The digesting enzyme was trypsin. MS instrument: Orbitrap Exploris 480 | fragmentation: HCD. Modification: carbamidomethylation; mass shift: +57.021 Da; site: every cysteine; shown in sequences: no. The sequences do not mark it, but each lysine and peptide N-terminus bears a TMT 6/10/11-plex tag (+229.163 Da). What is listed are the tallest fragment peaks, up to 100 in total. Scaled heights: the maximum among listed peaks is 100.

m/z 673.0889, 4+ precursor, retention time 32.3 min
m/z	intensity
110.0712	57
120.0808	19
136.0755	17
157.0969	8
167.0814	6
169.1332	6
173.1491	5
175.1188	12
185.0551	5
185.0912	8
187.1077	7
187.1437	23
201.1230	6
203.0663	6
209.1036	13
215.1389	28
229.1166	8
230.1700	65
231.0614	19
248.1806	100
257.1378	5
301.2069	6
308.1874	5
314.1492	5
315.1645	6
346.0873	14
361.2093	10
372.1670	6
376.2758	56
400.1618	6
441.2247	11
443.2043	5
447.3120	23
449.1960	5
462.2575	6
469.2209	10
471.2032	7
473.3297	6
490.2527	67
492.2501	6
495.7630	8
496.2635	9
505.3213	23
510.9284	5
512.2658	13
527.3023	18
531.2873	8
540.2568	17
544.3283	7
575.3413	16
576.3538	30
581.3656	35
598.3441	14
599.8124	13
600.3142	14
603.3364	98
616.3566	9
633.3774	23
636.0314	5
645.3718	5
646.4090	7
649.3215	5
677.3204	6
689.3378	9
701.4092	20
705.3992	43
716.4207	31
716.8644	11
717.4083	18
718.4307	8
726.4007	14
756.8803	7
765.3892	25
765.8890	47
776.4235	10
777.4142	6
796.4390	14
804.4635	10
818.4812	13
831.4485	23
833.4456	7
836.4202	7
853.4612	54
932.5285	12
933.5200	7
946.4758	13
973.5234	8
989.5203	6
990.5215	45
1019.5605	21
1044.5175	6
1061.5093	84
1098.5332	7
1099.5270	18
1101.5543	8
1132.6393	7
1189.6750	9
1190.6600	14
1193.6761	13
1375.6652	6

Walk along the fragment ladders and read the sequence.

The precursor at m/z 673.0889 with charge 4+ has a neutral mass of 2688.326 Da.

In the y series, reading runs from the C-terminus and begins at water plus a proton (19.018):
y1 376.2758: +357.2580 = K(+229.16)
y2 505.3213: +129.0455 = E
y3 633.3774: +128.0561 = Q
y4 796.4390: +163.0616 = Y
y5 853.4612: +57.0222 = G
y6 990.5215: +137.0603 = H
From the end of the y ladder to the whole peptide (MH+): 1698.81 = a gap of unknown composition

Series: b; read from: N-terminus; start: a proton (1.007):
b1 361.2093: +360.2020 = M with the terminal +229.16
b2 490.2527: +129.0434 = E
b3 603.3364: +113.0837 = L/I
b4 716.4207: +113.0843 = L/I
b5 831.4485: +115.0278 = D
b6 946.4758: +115.0273 = D
b7 1061.5093: +115.0335 = D

Given the precursor mass, the b ion at 1061.5093 and the y ion at 990.5215 break bonds that are 638.31 apart: a gap of unknown composition

So far the sequence reads MELLDDD[gap 638.31]HGYQEK, with masses in place of the unread parts. Any L could be I.

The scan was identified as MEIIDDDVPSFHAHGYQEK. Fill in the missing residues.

The gap of 638.31 is VPSFHA, calculated 638.318.
The peptide's calculated mass is 2688.326 Da.

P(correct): 0.99
Fragment annotation:
110.0712  imm H
120.0808  imm F
136.0755  imm Y
157.0969  internal PS-CO
167.0814  internal PS-H2O
185.0912  internal PS
201.1230  internal ID-CO
203.0663  internal DD-CO
209.1036  internal HA
229.1166  internal ID
230.1700  whole tag
231.0614  internal DD
308.1874  y3-H2O++
346.0873  internal DDD
361.2093  b1
372.1670  internal SFH
376.2758  y1
443.2043  internal SFHA
462.2575  a2
469.2209  internal PSFH
490.2527  b2
495.7630  y6++
496.2635  y6++ M+1
505.3213  y2
531.2873  y7++
540.2568  internal PSFHA
575.3413  a3
599.8124  y8++
600.3142  y8++ M+1
603.3364  b3
616.3566  y3-NH3
633.3774  y3
677.3204  internal PSFHAH
716.4207  b4
716.8644  y10++
756.8803  y11-NH3++
765.3892  y11++
796.4390  y4
831.4485  b5
853.4612  y5
946.4758  b6
990.5215  y6
1061.5093  b7